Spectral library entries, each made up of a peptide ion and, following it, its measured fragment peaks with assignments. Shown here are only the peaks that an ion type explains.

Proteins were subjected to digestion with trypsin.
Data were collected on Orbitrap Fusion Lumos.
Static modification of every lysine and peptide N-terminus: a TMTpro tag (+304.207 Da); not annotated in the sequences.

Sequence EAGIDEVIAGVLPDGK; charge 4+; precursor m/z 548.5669
m/z 213.087, intensità 66 "internal-PD"
m/z 228.134, intensità 172 "internal-AGV"
m/z 242.150, intensità 141 "internal-AGI"
m/z 245.076, intensità 300 "internal-DE"
m/z 305.215, intensità 154 "cleaved tag"
m/z 341.216, intensità 190 "internal-VIAG"
m/z 344.143, intensità 59 "internal-DEV"
m/z 351.709, intensità 111 "y4-H2O++"
m/z 360.713, intensità 605 "y4++"
m/z 406.263, intensità 56 "a1"
m/z 417.254, intensità 67 "y5++"
m/z 434.256, intensità 361 "b1"
m/z 451.319, intensità 387 "y1"
m/z 477.300, intensità 57 "a2"
m/z 505.293, intensità 185 "b2"
m/z 508.340, intensità 635 "y2"
m/z 562.314, intensità 772 "b3"
m/z 623.365, intensità 533 "y3"
m/z 647.403, intensità 69 "a4"
m/z 675.398, intensità 446 "b4"
m/z 702.408, intensità 65 "y4-H2O"
m/z 720.419, intensità 999 "y4"
m/z 790.422, intensità 430 "b5"
m/z 833.500, intensità 72 "y5"
m/z 919.466, intensità 805 "b6"
m/z 1018.532, intensità 332 "b7"
Probability: 99%